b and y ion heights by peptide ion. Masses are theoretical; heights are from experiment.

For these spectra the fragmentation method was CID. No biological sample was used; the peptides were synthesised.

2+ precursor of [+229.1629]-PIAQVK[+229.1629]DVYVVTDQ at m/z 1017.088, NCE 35
786.482: 999 = b10++
836.016: 949 = b11++
736.948: 689 = b9++
605.882: 529 = b7++
738.471: 410 = b5
655.416: 270 = b8++
639.403: 70 = b4
1210.756: 70 = b7
440.307: 60 = b2
724.351: 60 = y6
823.420: 60 = y7
1309.824: 60 = b8
511.344: 50 = b3
886.540: 40 = b12++
1095.729: 40 = b6
1295.704: 40 = y9
462.219: 30 = y4
938.447: 30 = y8
363.151: 20 = y3
561.288: 20 = y5
797.438: 20 = y12++
1472.888: 20 = b9
1394.773: 10 = y10
1571.956: 10 = b10
1593.869: 10 = y12
1671.025: 10 = b11

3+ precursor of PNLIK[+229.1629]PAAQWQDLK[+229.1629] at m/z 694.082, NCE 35
821.988: 999 = y10++
795.529: 908 = b5
796.443: 872 = b12++
604.387: 799 = y3
643.359: 726 = y9++
732.445: 654 = y4
489.360: 618 = y2
918.525: 618 = y5
963.619: 599 = b7
581.861: 527 = b9++
376.276: 472 = y1
738.930: 472 = b11++
674.901: 381 = b10++
935.072: 345 = y12++
878.530: 327 = y11++
398.268: 272 = b5++
1285.710: 254 = y9
325.187: 218 = b3
523.795: 182 = y6++
517.832: 164 = b8++
852.985: 164 = b13++
212.103: 127 = b2
1034.656: 127 = b8
1046.583: 127 = y6
1162.715: 127 = b9
482.313: 91 = b7++
1117.620: 91 = y7
438.271: 73 = b4
459.766: 54 = y5++
559.314: 54 = y7++
992.093: 54 = y13++
594.832: 36 = y8++
366.726: 18 = y4++
1348.794: 18 = b10

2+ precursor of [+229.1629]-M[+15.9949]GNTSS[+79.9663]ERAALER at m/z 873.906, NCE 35
715.421: 999 = y6
844.464: 829 = y7
786.850: 549 = b12++
685.807: 340 = y12++
1572.693: 330 = b12
559.320: 320 = y5
630.268: 220 = b9++
488.283: 190 = y4
377.206: 150 = b1
649.318: 150 = b4
1188.492: 150 = b8
548.270: 120 = b3
665.787: 120 = b10++
1011.462: 120 = y8
417.246: 110 = y3
657.296: 110 = y11++
1032.391: 110 = b7
722.329: 90 = b11++
1370.606: 90 = y12
304.162: 80 = y2
600.274: 80 = y10++
1098.494: 80 = y9
1199.542: 80 = y10
549.751: 70 = y9++
1259.529: 70 = b9
1313.585: 70 = y11
1443.650: 70 = b11
434.227: 60 = b2
506.235: 50 = y8++
1330.566: 40 = b10
358.214: 30 = y6++

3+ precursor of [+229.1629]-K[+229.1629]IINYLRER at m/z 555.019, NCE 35
744.969: 999 = b8++
680.447: 160 = b7++
407.302: 130 = b3++
538.814: 130 = y8++
736.410: 110 = y5
175.119: 100 = y1
350.760: 90 = b2++
464.323: 80 = b4++
294.218: 70 = b1++
602.397: 70 = b6++
230.635: 50 = y3++
460.263: 50 = y3
425.730: 40 = y6++
587.428: 30 = b1
850.453: 30 = y6
304.162: 20 = y2
482.272: 20 = y7++
573.347: 20 = y4
700.512: 20 = b2
963.537: 20 = y7

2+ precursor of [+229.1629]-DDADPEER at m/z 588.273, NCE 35
646.288: 999 = b4
530.257: 989 = y4
531.261: 250 = b3
304.162: 120 = y2
872.383: 90 = b6
460.224: 80 = b2
645.284: 50 = y5
716.321: 50 = y6
1001.426: 40 = b7
345.197: 30 = b1
175.119: 20 = y1
433.204: 10 = y3
831.348: 10 = y7